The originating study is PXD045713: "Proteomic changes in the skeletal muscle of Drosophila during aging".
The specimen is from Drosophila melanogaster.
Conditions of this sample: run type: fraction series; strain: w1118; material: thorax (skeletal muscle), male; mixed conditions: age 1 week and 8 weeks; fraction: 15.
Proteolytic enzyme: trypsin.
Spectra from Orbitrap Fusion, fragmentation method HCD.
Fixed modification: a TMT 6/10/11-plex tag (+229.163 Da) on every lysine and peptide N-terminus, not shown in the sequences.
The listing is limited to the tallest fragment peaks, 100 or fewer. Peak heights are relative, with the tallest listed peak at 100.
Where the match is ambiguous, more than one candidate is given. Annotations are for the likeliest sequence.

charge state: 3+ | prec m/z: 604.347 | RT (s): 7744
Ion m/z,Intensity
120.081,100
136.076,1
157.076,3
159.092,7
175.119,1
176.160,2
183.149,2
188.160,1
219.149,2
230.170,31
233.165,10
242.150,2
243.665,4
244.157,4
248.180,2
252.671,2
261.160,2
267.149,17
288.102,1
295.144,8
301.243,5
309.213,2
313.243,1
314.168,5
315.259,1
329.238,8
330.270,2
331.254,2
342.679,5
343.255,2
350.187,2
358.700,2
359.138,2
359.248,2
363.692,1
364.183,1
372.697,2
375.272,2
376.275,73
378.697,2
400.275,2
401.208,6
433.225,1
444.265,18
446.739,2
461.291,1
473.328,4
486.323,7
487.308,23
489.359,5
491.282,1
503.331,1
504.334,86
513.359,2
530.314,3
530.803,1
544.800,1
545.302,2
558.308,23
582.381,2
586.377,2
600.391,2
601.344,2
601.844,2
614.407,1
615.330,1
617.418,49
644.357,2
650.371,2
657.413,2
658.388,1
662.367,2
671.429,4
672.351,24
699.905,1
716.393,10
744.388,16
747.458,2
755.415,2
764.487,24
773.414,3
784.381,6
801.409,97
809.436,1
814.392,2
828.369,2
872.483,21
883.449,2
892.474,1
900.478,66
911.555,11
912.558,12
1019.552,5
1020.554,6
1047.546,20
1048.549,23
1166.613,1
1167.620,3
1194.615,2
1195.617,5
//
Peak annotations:
376.275 y1+ +K
504.334 y2+ +Q
252.671 y2++
617.418 y3+ +L
309.213 y3++
764.487 y4+ +F
911.555 y5+ +F
329.238 b1+ +V
444.265 b2+ +D
558.308 b3+ +N
744.388 b4+ +W
801.409 b5+ +G
900.478 b6+ +V
1047.546 b7+ +F
1194.615 b8+ +F
359.248 y1-NH3+
486.323 y2-H2O+
487.308 y2-NH3+
244.157 y2-NH3++
600.391 y3-NH3+
747.458 y4-NH3+
784.381 b5-NH3+
883.449 b6-NH3+
301.243 a1+
530.314 a3+
716.393 a4+
773.414 a5+
872.483 a6+
1019.552 a7+
1166.613 a8+
233.165 internal FL-CO
242.150 internal LQ
261.160 internal FL
267.149 internal FF-CO
295.144 internal FF
120.081 immonium F
159.092 immonium W
230.170 whole tag
912.558 y5+ isotope
1020.554 a7+ isotope
1048.549 b7+ isotope
Assignment: VDNWGVFFLQK
Chance of being right: 99%
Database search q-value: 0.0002
Measured neutral mass: 1810.019 Da
Residues the ladder does not order: none